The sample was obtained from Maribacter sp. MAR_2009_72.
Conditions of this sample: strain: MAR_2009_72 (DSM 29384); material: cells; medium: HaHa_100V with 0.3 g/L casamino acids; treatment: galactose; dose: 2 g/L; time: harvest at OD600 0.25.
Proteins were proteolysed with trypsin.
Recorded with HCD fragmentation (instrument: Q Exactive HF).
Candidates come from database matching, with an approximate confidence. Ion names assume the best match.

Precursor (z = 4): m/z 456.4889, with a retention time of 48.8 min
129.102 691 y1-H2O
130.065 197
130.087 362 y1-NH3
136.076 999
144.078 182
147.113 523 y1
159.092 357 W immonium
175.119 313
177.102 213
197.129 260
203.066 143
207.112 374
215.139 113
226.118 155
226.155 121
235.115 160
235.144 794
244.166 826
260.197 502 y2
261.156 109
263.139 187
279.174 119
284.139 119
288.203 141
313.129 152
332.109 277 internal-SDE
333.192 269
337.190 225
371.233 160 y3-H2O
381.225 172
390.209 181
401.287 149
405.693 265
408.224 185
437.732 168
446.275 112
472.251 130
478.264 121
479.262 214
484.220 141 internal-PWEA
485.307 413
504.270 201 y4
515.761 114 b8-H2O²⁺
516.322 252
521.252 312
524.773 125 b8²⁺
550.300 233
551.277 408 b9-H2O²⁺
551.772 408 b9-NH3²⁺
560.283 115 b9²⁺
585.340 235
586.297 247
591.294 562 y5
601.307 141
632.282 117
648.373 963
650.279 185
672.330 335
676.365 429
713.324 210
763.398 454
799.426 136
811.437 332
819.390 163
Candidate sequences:
- QLEKHPWEALSDEIK | 90%
Formula: C82H127N21O26
Precursor mass error: +0.2 ppm
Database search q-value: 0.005
Residues the ladder does not order: Q1-E8, D12-E13
Further peaks fit a co-eluting peptide: DRITEGFAAFNK, 3+, precursor 456.90. Ions: y2 261.156, y3 408.224, y4 479.262, y5 550.300, b6 672.330